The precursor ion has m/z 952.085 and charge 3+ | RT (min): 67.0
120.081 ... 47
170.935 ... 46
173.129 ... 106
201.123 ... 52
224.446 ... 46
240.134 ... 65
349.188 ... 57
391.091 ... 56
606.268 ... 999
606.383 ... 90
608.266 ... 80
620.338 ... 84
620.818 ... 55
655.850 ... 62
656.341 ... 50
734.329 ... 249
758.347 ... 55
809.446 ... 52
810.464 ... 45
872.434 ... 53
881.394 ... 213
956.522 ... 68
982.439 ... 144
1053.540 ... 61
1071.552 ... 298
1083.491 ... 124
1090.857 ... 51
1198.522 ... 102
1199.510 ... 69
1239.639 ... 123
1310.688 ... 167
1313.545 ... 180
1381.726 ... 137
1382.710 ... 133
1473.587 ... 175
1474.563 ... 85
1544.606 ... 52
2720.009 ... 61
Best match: SLLGSIHTFDPAAAC[+57.0215]DDTTFQPC[+57.0215]SSR (90%)
Molecular formula: C120H184N34O43S2
Explained intensity: 78%
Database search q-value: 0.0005
Precursor neutral mass: 2853.233 Da
Specificity: one end was not made by the enzyme
Ion assignments: 120.081 [immonium F]; 173.129 [a2]; 201.123 [b2]; 240.134 [internal-PAA]; 349.188 [y3]; 391.091 [internal-C[+57.0215]DD]; 606.268 [y5]; 655.850 [b13++]; 734.329 [y6]; 809.446 [b8]; 881.394 [y7]; 956.522 [b9]; 982.439 [y8]; 1053.540 [b10-H2O]; 1071.552 [b10]; 1083.491 [y9]; 1198.522 [y10]; 1239.639 [b12]; 1310.688 [b13]; 1313.545 [y11]; 1381.726 [b14]; 1473.587 [y12]; 1544.606 [y13]

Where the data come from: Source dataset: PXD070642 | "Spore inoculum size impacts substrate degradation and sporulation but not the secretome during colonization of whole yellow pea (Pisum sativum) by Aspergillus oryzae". The study's record names Lathyrus oleraceus and Aspergillus oryzae RIB40. The sample: material: aqueous extract of colonized pea; time: 7 days; medium: whole yellow pea (solid-state fermentation). The proteins were cleaved with trypsin. Run on Orbitrap Exploris 480.